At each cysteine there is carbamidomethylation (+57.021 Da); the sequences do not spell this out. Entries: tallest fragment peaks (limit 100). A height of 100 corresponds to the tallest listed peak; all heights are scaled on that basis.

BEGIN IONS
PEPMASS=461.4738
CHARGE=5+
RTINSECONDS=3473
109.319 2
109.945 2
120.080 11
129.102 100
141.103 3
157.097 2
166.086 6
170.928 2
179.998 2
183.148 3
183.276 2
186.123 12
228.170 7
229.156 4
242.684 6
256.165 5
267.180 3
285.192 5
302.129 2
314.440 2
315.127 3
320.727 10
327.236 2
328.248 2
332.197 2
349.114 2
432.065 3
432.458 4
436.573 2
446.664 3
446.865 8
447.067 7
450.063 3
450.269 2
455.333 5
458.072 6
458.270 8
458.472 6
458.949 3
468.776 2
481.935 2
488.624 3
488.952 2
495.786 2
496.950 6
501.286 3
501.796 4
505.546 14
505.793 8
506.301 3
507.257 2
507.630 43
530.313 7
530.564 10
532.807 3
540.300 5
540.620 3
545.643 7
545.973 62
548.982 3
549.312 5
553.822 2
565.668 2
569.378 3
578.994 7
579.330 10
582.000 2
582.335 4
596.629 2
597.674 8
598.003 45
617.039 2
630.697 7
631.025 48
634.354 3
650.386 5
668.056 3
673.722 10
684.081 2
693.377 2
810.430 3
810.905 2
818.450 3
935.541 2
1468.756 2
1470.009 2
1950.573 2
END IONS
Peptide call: GKVKVGVN[+0.9840]GFGRIGRLVTRAAF (confidence 0.90)
Mods: deamidation on N8; Monoisotopic mass: 2302.3386 Da; Precursor mass error: -2.6 ppm; Explained intensity: 65%; Backbone bonds with an ion: 9 of 21; From protein: Glyceraldehyde-3-phosphate dehydrogenase (GAPDH, P04406); Residues: 2-23; Taxon: Homo sapiens; Observed mass: 2302.333 Da
Labelled peaks:
166.086 y(1) +F
488.624 y(13)^3+
507.630 y(14)^3+ +G
818.450 y(15)^2+ +N[+0.9840]
545.973 y(15)^3+
578.994 y(16)^3+ +V
598.003 y(17)^3+ +G
631.025 y(18)^3+ +V
673.722 y(19)^3+ +K
186.123 b(2) +GK
285.192 b(3) +V
569.378 b(6) +KVG
650.386 y(12)-NH3^2+
267.180 b(3)-H2O
458.072 prec-NH3^5+
129.102 int(VG-CO)
157.097 int(VG)
228.170 int(KV)
256.165 int(VGV)
327.236 int(VKV)
455.333 int(KVKV)
120.080 imm(F)
458.270 prec-NH3^5+ iso1
458.472 prec-NH3^5+ iso2
579.330 y(16)^3+ iso1

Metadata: The origin of the sample is Homo sapiens. Peptide fragmentation: HCD.